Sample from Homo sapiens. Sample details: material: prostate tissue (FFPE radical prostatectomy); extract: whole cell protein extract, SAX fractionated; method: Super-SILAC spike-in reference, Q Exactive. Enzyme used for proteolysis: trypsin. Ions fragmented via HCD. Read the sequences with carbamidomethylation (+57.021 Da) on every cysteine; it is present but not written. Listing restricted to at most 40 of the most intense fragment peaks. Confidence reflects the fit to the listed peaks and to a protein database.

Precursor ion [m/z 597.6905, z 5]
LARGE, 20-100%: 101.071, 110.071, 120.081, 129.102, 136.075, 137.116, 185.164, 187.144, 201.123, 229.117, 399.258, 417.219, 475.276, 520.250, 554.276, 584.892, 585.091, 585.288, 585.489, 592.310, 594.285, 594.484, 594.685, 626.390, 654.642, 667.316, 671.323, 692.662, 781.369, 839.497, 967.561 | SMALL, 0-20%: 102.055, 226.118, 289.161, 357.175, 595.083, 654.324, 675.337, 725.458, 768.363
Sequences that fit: {"RDFTFNKDGFRDFPAM(ox)VQELHQGGR": "90%"}
Molecular formula: C131H194N40O39S; Calculated mass: 2983.4148 Da; Precursor mass error: +0.5 ppm; Matched intensity: 52%; Protein: Lysosomal alpha-glucosidase (GAA, P10253); Organism: Homo sapiens; Measured neutral mass: 2983.416 Da
Assignments: 101.071 = Q immonium | 102.055 = E immonium | 110.071 = H immonium | 120.081 = F immonium | 289.161 = y3+ | 357.175 = int(VQE) | 417.219 = y4+ | 520.250 = b4+ | 554.276 = y5+ | 584.892 = p-CH4SO^5 | 585.091 = p-CH4SO^5 M+1 | 585.288 = p-CH4SO^5 M+2 | 585.489 = p-CH4SO^5 M+3 | 594.285 = p-NH3^5 | 594.484 = p-NH3^5 M+1 | 594.685 = p-NH3^5 M+2 | 654.324 = y17+++ | 654.642 = b16+++ | 667.316 = b5+ | 692.662 = y18+++ | 781.369 = b6+